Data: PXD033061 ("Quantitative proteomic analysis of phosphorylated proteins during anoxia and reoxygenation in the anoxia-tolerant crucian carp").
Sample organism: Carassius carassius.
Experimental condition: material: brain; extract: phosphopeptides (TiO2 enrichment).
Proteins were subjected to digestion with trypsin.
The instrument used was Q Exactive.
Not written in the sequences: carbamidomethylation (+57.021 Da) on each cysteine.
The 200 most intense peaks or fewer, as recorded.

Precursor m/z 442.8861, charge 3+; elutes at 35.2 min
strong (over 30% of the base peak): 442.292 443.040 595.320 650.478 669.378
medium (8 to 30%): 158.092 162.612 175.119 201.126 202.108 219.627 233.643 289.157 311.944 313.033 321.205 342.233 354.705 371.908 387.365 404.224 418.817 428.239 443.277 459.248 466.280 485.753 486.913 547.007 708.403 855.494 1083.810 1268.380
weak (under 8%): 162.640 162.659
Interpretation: NNQDFLEYRK (confident)
Modified residues: none; Molecular formula: C58H87N17O19; Calculated mass: 1325.6364 Da; Bonds covered: 5 of 9; From protein: Protein NipSnap homolog 2 (nipsnap2, A0A6P6LEF7); Position in protein: 150-159; Order taken from the database: N1-Q3, Y8-K10
Annotated peaks: y4 595.320; y4-H2O++ 289.157; y3 466.280; y5 708.403; y5++ 354.705; y6++ 428.239; y7++ 485.753; y3++ 233.643